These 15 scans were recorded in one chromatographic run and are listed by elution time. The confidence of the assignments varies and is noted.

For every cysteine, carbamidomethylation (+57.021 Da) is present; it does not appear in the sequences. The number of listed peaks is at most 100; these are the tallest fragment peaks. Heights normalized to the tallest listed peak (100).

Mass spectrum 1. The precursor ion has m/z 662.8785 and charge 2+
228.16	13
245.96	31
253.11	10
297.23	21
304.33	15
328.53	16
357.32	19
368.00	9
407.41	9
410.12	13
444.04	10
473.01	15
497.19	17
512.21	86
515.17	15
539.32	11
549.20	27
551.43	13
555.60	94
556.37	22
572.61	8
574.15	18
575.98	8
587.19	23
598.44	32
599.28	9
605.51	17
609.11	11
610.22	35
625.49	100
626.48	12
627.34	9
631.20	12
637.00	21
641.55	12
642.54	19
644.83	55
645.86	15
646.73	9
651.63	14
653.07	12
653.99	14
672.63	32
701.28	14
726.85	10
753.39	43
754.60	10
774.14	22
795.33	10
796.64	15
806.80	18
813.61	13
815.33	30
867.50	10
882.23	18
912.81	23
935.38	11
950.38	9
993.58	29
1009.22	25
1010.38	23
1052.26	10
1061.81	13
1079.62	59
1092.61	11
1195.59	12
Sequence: SKVQEKLHEAR [very strong, 99%]
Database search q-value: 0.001
Order taken from the database: S1-K2, V3-E5, A10-R11
Ion assignments: y2-H2O = 228.16; y2 = 245.96; b3-H2O = 297.23; y4 = 512.21; y9(2+) = 555.60; y5 = 625.49; y5 M+1 = 626.48; prec-H2O(2+) = 653.99; y6 = 753.39; b7 = 813.61; b8 = 950.38; b9 = 1079.62

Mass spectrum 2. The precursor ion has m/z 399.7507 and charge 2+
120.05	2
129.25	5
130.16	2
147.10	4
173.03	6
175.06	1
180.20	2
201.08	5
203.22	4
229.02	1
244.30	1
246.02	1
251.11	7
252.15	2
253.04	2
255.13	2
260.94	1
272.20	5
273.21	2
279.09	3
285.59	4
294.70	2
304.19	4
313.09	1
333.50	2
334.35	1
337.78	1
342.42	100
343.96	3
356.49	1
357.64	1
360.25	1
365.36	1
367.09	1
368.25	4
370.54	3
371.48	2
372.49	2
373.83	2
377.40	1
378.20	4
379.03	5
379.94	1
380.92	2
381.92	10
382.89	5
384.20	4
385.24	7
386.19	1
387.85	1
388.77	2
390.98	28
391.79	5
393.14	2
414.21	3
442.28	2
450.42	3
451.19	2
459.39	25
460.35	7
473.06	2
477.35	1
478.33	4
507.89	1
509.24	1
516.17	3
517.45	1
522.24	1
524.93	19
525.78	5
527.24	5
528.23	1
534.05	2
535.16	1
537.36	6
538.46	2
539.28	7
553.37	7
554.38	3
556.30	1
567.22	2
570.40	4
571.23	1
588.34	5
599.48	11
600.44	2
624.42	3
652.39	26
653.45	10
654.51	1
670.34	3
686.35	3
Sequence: KAVDIPR [strong, 85%]
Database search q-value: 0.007
Order taken from the database: V3-D4
Ion assignments: y2 = 272.20; y3-NH3 = 368.25; y3 = 385.24; y3 M+1 = 386.19; prec-H2O(2+) = 390.98; b4 = 414.21; b5 = 527.24; b5 M+1 = 528.23; y5 = 599.48; y5 M+1 = 600.44; b6 = 624.42; y6-H2O = 652.39; y6-H2O M+1 = 653.45; y6 = 670.34

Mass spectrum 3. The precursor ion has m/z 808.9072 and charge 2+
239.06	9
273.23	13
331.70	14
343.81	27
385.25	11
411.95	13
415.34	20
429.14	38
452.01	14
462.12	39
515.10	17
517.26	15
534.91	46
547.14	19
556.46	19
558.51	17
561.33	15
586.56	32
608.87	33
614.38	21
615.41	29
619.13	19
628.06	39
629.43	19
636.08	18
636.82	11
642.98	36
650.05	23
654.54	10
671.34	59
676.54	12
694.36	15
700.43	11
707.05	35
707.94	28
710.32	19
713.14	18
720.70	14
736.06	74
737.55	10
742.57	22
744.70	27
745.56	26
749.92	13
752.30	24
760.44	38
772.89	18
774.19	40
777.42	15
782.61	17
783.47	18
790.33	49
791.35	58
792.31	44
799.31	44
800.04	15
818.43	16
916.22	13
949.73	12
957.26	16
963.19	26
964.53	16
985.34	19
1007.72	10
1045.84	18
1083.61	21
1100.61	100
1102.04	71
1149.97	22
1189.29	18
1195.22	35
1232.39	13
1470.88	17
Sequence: SGMLKHYEGGKPGGAQ [very strong, 98%]
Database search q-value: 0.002
Order taken from the database: S1-K5, Y7-E8, G10-K11, P12-G14
Ion assignments: y5 = 429.14; b5 = 517.26; y7 = 614.38; y8 = 671.34; b14(2+) = 700.43; b15(2+) = 736.06; prec-H2O(2+) = 800.04; y10 = 963.19; b9-H2O = 985.34; y11 = 1100.61; b15 = 1470.88

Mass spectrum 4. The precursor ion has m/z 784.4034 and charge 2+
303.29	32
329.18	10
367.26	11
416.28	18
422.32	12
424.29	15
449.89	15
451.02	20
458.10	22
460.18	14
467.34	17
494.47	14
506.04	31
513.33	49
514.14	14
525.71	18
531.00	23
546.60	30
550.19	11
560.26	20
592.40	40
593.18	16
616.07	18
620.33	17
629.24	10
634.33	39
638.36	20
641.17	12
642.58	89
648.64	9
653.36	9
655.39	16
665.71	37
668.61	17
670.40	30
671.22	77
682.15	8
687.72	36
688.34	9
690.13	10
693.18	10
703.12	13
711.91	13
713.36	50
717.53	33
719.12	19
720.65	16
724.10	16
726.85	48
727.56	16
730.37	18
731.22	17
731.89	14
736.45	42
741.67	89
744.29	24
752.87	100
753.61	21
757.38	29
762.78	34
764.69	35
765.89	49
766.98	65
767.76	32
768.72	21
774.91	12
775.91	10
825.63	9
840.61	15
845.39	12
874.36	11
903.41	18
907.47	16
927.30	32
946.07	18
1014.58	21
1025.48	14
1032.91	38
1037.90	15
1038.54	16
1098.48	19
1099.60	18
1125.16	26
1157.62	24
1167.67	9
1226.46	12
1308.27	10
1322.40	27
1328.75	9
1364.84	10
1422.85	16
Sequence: GYQTSQM[Oxidation]DKPIVGK [weak, 40%]
Ion assignments: y3 = 303.29; y4 = 416.28; a4 = 422.32; y5 = 513.33; y5 M+1 = 514.14; y8 = 903.41; b8 = 927.30; y9-NH3 = 1014.58; b9-NH3 = 1038.54; b12 = 1364.84

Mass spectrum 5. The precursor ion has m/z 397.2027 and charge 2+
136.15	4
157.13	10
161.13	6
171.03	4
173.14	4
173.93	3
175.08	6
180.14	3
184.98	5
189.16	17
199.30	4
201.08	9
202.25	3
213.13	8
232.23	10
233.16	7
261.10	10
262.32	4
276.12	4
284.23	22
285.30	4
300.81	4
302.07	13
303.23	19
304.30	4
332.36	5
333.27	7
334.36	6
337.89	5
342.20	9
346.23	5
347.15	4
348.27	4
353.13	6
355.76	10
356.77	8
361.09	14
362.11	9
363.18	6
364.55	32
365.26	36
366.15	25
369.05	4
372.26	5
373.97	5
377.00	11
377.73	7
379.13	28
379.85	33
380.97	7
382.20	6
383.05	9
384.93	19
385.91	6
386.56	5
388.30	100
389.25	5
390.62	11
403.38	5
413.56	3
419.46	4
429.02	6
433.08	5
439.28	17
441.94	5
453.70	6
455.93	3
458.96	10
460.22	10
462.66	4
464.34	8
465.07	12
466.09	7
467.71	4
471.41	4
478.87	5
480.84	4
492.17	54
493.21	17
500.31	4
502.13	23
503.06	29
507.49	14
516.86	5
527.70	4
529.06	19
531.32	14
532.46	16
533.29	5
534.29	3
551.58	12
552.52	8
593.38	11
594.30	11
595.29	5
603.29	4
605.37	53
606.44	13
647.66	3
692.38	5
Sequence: TSIMEGR [strong, 90%]
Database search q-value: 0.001
Order taken from the database: none
Ion assignments: y1-H2O = 157.13; a2 = 161.13; b2-H2O = 171.03; y1 = 175.08; b2 = 189.16; y2 = 232.23; b3-H2O = 284.23; b3 = 302.07; y5(2+) = 303.23; y3 = 361.09; prec-H2O(2+) = 388.30; b4 = 433.08; y4 = 492.17; y4 M+1 = 493.21; y5 = 605.37; y5 M+1 = 606.44; y6 = 692.38

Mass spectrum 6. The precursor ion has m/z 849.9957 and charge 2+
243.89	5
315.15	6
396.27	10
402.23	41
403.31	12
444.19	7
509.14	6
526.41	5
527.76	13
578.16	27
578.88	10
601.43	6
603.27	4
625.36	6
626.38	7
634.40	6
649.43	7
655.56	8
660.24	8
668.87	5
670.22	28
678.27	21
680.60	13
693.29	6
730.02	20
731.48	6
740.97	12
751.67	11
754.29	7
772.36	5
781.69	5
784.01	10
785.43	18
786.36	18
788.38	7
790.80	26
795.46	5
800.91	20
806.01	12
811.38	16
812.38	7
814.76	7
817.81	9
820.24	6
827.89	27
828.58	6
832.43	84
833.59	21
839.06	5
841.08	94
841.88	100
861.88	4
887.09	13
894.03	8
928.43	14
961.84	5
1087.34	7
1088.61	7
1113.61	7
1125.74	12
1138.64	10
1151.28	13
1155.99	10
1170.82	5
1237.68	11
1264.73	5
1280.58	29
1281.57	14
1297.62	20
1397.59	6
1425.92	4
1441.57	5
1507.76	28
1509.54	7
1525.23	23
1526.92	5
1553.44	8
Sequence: none found

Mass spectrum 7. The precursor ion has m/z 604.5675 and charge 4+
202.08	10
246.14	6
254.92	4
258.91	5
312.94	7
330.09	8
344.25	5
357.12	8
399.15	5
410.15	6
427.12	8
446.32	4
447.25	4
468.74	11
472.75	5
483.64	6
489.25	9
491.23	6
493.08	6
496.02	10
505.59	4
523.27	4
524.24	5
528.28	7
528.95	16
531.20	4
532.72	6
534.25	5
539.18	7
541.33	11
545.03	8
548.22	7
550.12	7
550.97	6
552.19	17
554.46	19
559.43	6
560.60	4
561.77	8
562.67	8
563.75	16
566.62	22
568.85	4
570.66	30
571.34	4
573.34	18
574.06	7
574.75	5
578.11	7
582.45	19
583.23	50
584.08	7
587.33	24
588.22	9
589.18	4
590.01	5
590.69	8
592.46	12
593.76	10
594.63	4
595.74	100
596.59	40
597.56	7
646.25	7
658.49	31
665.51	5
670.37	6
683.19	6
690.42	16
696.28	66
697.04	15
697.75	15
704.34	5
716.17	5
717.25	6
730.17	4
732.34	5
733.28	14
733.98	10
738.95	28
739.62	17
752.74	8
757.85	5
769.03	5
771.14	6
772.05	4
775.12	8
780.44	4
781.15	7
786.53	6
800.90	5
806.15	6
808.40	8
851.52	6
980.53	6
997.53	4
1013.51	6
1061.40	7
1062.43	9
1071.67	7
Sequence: unidentified

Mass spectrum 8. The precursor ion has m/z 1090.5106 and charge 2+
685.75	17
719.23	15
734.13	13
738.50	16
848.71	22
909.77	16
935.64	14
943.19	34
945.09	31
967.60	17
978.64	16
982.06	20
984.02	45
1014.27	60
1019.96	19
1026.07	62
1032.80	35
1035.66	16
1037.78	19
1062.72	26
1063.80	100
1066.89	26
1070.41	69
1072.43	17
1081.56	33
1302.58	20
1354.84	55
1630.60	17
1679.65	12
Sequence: no reliable match

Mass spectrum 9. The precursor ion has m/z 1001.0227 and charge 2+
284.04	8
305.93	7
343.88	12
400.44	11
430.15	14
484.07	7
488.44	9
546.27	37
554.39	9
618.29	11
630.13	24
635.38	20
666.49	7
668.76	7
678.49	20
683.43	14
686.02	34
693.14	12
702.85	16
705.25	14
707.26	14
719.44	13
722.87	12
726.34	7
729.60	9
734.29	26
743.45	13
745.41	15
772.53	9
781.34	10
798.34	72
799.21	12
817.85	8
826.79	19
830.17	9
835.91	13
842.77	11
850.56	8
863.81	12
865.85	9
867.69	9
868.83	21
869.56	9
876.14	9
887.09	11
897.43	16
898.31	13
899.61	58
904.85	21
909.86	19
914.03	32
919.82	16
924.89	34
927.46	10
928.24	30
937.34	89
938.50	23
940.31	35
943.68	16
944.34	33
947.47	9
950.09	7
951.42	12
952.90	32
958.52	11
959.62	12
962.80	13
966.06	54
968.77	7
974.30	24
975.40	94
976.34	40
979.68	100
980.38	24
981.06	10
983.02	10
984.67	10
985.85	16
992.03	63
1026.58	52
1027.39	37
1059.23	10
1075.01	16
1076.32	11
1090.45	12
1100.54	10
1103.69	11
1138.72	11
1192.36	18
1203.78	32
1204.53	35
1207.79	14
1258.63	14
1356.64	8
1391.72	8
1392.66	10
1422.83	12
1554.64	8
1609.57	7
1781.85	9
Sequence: AVLNREDLDGRFANPEGK [strong, 90%]
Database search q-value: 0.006
Order taken from the database: A1-L3, N4-R5, G10-A13, P15-E16
Ion assignments: b3 = 284.04; y4 = 430.15; y9(2+) = 488.44; y10(2+) = 546.27; b5 = 554.39; b6-NH3 = 666.49; b6 = 683.43; b13(2+) = 729.60; y7-NH3 = 745.41; b7-NH3 = 781.34; b7 = 798.34; b7 M+1 = 799.21; y15-H2O(2+) = 850.56; b16(2+) = 899.61; b17(2+) = 928.24; y9-NH3 = 958.52; y9 = 975.40; y9 M+1 = 976.34; prec-H2O(2+) = 992.03; b9 = 1026.58; b9 M+1 = 1027.39; y10 = 1090.45; y11 = 1203.78

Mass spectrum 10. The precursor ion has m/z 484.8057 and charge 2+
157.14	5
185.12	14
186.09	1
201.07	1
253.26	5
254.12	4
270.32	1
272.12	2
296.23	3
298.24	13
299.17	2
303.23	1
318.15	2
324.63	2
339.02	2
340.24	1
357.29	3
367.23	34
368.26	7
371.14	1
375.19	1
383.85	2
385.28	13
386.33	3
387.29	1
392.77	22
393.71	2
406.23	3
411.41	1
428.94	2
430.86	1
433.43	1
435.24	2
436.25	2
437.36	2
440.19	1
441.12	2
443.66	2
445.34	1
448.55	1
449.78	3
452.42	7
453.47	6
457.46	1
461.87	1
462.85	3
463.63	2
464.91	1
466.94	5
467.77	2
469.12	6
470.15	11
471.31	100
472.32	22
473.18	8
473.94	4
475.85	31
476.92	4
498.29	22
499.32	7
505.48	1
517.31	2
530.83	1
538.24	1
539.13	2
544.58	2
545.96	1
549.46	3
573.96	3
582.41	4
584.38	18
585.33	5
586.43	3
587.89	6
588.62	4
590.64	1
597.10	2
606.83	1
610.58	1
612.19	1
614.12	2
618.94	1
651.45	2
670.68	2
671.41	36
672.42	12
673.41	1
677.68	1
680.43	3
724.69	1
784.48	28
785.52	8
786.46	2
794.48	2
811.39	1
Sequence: ALLSLPAGAR [strong, 95%]
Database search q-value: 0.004
Order taken from the database: A1-L2, P6-R10
Ion assignments: b2 = 185.12; b3 = 298.24; b4-H2O = 367.23; b4 = 385.28; b4 M+1 = 386.33; y8(2+) = 392.77; y5 = 471.31; y5 M+1 = 472.32; prec-H2O(2+) = 475.85; b5 = 498.29; b5 M+1 = 499.32; y6 = 584.38; y6 M+1 = 585.33; y7 = 671.41; y7 M+1 = 672.42; y8 = 784.48; y8 M+1 = 785.52

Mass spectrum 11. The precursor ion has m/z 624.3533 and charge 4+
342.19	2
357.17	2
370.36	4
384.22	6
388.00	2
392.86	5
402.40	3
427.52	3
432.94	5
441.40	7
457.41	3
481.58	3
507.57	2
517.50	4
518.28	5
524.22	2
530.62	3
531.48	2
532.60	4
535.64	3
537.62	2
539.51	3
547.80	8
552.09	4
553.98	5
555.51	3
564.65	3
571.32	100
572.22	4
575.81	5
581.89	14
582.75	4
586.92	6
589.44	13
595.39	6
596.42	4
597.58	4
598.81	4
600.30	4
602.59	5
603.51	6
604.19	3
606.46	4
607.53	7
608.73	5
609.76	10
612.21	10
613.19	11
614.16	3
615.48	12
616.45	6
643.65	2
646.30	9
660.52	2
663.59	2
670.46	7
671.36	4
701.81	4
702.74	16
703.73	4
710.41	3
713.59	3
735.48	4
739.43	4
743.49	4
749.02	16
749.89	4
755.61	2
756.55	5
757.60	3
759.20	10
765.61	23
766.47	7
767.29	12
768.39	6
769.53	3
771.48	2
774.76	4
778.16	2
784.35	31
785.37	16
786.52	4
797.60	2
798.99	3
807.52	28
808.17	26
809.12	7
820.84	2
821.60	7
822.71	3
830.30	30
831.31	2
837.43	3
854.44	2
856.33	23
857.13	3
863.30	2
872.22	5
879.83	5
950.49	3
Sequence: YAHLGGANPPLIVIHGNQVEAVPK [strong, 90%]
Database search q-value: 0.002
Order taken from the database: Y1-N8, L11-K24
Ion assignments: y16(3+) = 571.32; y13(2+) or y21-H2O(3+) = 702.74; y14(2+) = 759.20; b8-NH3 = 767.29; b8-NH3 M+1 = 768.39; b8 = 784.35; b8 M+1 = 785.37; y15(2+) = 807.52; y16(2+) = 856.33

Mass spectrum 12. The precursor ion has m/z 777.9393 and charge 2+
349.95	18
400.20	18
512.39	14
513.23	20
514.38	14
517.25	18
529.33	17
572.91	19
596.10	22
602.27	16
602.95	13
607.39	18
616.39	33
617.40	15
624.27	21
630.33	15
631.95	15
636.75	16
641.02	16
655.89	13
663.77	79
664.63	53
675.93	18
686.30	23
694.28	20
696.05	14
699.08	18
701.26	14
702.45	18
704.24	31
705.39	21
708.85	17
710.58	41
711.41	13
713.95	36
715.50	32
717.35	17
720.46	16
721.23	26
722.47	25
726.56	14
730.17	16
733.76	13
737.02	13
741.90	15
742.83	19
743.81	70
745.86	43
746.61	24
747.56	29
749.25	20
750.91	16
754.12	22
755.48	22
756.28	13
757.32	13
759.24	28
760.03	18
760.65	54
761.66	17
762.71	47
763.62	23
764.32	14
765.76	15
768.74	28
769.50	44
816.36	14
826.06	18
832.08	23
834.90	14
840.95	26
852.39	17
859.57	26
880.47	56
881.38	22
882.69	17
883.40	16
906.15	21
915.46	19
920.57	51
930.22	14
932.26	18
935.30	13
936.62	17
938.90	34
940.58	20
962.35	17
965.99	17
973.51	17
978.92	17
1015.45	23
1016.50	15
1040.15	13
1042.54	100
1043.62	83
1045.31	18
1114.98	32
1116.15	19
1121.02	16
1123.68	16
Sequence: LDLGNPEAESILKR [moderate, 70%]
Ion assignments: b5 = 513.23; y4 = 529.33; y5 = 616.39; y5 M+1 = 617.40; y12(2+) = 663.77; y7 = 816.36; y9 = 1042.54; y9 M+1 = 1043.62

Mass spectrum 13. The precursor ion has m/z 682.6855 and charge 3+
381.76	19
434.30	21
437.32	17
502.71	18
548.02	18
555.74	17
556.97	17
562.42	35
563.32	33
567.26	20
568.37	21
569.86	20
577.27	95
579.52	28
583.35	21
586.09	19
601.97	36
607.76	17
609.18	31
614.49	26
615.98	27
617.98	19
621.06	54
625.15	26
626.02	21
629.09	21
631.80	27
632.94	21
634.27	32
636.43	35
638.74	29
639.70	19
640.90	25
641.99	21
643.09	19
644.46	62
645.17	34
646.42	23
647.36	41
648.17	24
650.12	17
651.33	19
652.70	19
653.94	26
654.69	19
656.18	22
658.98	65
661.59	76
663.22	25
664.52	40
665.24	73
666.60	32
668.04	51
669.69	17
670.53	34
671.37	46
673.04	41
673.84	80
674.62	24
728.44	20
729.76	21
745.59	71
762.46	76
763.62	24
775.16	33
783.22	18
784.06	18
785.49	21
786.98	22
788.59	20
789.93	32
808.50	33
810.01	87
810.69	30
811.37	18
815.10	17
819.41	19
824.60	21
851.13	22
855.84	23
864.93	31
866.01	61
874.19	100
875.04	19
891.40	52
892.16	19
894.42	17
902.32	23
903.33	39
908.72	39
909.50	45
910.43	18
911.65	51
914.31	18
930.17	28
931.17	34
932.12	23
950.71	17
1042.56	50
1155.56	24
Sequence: DALQEKVEEIEAEQMRK [very strong, 98%]
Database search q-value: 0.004
Order taken from the database: D1-L3, K6-V7, A12-E13, M15-R16
Ion assignments: y3 = 434.30; y8(2+) = 502.71; y4 = 562.42; y9(2+) = 567.26; y10(2+) = 631.80; y12(2+) = 745.59; y6 = 762.46; y6 M+1 = 763.62; y13(2+) = 810.01; y14(2+) = 874.19; y7 = 891.40; b16(2+) = 950.71; b9 = 1042.56; b10 = 1155.56

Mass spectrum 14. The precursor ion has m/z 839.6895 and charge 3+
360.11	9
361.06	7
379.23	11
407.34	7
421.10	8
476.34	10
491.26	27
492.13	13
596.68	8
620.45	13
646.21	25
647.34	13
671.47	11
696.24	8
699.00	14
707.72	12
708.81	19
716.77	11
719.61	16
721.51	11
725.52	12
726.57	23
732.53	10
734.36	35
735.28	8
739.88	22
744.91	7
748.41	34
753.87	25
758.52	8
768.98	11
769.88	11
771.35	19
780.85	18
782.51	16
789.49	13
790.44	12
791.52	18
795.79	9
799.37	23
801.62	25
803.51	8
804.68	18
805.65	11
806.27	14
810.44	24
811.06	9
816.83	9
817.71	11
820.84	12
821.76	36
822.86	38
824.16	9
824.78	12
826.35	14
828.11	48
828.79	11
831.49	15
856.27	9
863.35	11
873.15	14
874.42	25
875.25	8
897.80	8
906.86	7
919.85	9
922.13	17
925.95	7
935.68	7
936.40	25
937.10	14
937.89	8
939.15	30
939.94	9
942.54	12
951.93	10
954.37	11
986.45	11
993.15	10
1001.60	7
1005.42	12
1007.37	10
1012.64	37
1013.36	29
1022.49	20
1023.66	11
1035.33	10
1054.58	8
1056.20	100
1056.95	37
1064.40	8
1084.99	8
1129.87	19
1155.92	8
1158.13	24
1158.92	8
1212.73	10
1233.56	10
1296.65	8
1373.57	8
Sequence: no confident match

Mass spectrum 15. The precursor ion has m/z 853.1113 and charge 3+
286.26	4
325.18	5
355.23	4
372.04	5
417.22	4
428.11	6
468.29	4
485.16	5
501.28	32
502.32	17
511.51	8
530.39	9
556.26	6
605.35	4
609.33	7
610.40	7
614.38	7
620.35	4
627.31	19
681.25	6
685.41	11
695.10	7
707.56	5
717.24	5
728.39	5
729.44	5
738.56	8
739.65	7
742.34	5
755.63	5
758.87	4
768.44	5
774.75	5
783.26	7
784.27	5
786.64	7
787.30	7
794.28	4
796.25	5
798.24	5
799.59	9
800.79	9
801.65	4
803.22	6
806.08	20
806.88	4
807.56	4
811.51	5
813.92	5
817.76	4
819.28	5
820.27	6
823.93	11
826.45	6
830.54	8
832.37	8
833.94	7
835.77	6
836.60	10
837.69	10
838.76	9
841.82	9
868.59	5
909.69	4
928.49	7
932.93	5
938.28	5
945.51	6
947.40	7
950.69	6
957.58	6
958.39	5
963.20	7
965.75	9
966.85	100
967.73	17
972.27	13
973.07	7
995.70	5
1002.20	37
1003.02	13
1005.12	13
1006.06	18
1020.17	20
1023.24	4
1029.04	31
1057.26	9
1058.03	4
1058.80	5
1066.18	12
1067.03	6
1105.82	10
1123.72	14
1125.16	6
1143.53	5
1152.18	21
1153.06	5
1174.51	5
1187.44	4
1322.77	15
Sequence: unassigned

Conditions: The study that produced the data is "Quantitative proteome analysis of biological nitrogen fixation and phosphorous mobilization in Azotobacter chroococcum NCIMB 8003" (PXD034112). Label-free quantitative proteomics of the free-living diazotroph Azotobacter chroococcum grown under nitrogen-fixing (diazotrophic) and/or phosphorus-mobilizing conditions. Cells were sampled at matched growth and consumption rates to compare proteome changes between conditions. The dataset was later reanalysed to test how statistical methods affect functional enrichment. Cells washed in phosphate buffer, sonicated, proteins precipitated with 2D Clean-Up kit, resuspended in urea buffer; label-free LC-MS/MS on Orbitrap Fusion. Experimental condition: organism: Azotobacter chroococcum; strain: NCIMB 8003; material: cells. The peptides come from proteins digested with trypsin. Mass spectrometer: Orbitrap Fusion. Fragmentation method: CID. Fragment masses are of low resolution, good to about 0.5 m/z.